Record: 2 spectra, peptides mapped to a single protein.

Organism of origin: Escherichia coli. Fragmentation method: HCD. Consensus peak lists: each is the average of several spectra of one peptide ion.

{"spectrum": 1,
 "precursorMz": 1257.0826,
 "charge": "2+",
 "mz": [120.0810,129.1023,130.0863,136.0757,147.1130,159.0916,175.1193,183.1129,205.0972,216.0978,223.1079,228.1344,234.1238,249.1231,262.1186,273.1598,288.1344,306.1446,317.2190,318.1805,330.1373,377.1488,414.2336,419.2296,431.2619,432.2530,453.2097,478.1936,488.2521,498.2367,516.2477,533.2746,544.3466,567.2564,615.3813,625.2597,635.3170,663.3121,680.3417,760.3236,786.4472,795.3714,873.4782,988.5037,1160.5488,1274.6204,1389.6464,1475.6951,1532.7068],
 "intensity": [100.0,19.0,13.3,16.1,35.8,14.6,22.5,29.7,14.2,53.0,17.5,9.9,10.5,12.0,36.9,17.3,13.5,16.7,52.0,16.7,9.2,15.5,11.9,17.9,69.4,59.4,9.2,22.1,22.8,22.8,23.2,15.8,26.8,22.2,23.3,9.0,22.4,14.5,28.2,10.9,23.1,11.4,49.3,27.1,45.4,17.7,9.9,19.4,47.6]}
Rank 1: IGFTNFDWGSDLGDDSGNAINGIK
Conf.: 99%
Matched peaks: 120.0810 imm F | 129.1023 y1-H2O | 130.0863 y1-NH3 | 147.1130 y1 | 159.0916 imm W | 205.0972 GF internal | 216.0978 TN internal | 228.1344 IN internal | 234.1238 NF-CO internal | 249.1231 FT internal | 262.1186 NF internal | 288.1344 GFT-H2O internal | 306.1446 GFT internal | 317.2190 y3 | 318.1805 b3 | 330.1373 SGNA internal | 377.1488 NFD internal | 414.2336 y4-NH3 | 419.2296 b4 | 431.2619 y4 | 478.1936 TNFD internal | 516.2477 b5-NH3 | 533.2746 b5 | 544.3466 y5 | 615.3813 y6 | 663.3121 b6-NH3 | 680.3417 b6 | 786.4472 y8 | 795.3714 b7 | 873.4782 y9 | 988.5037 y10 | 1160.5488 y12 | 1475.6951 y15 | 1532.7068 y16

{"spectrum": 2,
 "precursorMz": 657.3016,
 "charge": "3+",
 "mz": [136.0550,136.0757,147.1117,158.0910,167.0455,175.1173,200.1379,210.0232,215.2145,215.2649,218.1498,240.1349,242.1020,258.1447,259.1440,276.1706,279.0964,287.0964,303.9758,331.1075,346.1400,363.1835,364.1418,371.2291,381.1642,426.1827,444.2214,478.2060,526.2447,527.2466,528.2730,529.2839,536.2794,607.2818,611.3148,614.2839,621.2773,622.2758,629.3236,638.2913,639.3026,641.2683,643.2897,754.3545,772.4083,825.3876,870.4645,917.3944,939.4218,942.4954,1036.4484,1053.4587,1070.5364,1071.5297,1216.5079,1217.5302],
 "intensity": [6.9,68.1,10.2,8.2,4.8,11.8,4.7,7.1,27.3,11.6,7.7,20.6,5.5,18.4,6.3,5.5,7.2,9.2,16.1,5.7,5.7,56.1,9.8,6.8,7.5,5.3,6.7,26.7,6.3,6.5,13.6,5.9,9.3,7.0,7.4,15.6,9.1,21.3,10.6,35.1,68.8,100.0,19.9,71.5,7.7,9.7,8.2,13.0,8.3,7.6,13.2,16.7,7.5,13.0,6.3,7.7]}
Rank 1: KEWYFANNYIYDMGR
Conf.: 99%
Matched peaks: 136.0757 imm Y | 158.0910 y1-NH3 | 175.1173 y1 | 240.1349 b2-H2O | 258.1447 b2 | 259.1440 b2 isotope | 279.0964 YD internal | 346.1400 y3-NH3 | 363.1835 y3 | 444.2214 b3 | 478.2060 y4 | 527.2466 b8++ | 607.2818 b4 | 641.2683 y5 | 754.3545 b5 | 825.3876 b6 | 917.3944 y7 | 939.4218 b7 | 1036.4484 b8-NH3 | 1053.4587 b8 | 1216.5079 b9 | 1217.5302 b9 isotope

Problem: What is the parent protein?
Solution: Nucleoside-specific channel-forming protein Tsx (tsx, P0A927).

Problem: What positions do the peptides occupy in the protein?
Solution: KEWYFANNYIYDMGR (122-136), IGFTNFDWGSDLGDDSGNAINGIK (206-229).

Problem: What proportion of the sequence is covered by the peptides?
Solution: A total of 39 of 294 residues (13%).